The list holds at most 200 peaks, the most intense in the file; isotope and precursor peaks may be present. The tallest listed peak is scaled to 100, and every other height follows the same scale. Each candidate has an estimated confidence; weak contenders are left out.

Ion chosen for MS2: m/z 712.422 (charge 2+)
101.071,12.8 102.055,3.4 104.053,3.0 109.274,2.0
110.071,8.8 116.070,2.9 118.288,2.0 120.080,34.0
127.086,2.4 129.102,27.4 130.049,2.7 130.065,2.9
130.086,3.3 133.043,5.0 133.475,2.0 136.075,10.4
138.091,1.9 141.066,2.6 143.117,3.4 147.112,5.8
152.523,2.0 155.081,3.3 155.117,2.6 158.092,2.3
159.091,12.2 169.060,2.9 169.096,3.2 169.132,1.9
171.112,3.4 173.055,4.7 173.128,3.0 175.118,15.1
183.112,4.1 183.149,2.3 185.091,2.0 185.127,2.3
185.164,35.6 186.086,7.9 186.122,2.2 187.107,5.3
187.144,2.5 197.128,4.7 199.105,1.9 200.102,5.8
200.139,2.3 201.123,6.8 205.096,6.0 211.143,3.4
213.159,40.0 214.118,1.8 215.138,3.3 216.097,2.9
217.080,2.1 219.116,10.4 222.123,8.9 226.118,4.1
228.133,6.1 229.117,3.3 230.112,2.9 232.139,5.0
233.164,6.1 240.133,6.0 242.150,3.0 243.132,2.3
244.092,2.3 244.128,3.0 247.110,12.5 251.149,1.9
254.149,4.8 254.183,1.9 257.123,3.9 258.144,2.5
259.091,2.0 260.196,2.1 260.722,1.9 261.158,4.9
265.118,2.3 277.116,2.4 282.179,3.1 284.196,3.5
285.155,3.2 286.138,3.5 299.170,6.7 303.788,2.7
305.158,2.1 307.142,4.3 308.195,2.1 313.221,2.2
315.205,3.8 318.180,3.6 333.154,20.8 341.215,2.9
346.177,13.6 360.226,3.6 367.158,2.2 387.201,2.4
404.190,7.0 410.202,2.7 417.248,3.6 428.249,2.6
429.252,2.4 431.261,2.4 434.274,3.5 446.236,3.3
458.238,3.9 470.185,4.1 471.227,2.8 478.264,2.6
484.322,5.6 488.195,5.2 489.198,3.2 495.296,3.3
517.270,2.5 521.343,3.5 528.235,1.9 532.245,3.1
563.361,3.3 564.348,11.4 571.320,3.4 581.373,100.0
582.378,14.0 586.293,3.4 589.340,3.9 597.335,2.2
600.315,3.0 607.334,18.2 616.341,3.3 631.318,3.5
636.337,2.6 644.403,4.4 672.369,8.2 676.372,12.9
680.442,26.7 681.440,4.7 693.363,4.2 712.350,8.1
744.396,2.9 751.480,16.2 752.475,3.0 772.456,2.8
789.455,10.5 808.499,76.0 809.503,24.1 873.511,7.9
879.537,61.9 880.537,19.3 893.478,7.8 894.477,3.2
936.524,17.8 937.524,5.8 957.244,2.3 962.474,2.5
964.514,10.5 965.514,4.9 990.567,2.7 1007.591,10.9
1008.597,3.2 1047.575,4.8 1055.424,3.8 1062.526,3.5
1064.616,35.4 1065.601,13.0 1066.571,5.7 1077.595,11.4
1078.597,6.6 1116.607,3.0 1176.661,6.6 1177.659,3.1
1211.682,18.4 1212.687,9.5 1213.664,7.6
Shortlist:
#1 VLFGQAGAVPPLVR, probability 99%
Monoisotopic mass: 1422.8347 Da; Explained intensity: 55%; Backbone bonds with an ion: 10 of 13; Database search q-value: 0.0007; Protein match: Armadillo repeat-containing protein 4-like (LOC116295602, A0A6P8HVG8); Order taken from the database: V1-L2, P11-V13
Interpreted peaks: 101.071 imm Q | 120.080 imm F | 143.117 AV-CO internal | 158.092 y1-NH3 | 169.132 VP-CO internal | 171.112 AV internal | 175.118 y1 | 183.149 PL-CO internal | 185.164 a2 | 186.086 GQ internal | 197.128 VP internal | 200.102 QA internal | 205.096 FG internal | 211.143 PL internal | 213.159 b2 | 228.133 GAV internal | 233.164 LF-CO internal | 257.123 GQA internal | 261.158 LF internal | 299.170 AGAV internal | 308.195 PPL internal | 318.180 LFG internal | 333.154 FGQ internal | 360.226 b3 | 404.190 FGQA internal | 417.248 b4 | 446.236 LFGQ internal | 484.322 y4 | 564.348 y5-NH3 | 581.373 y5 | 582.378 y5 M+1 | 616.341 b6 | 680.442 y6 | 681.440 y6 M+1 | 744.396 b8 | 751.480 y7 | 808.499 y8 | 809.503 y8 M+1 | 879.537 y9 | 880.537 y9 M+1 | 990.567 y10-NH3 | 1007.591 y10 | 1008.597 y10 M+1 | 1064.616 y11 | 1211.682 y12 | 1212.687 y12 M+1
Probable co-eluting peptide: IVPGWTQSIVIGR, 2+, precursor 713.41. Ions: 232.139 y2 | 644.403 y6 | 873.511 y8 | 1116.607 y10 | 1213.664 y11

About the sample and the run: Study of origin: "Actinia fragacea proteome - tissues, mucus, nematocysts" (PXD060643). The sample was taken from Actinia fragacea. Peptides were generated by digestion with trypsin. Fragmentation: HCD; instrument: Q Exactive HF.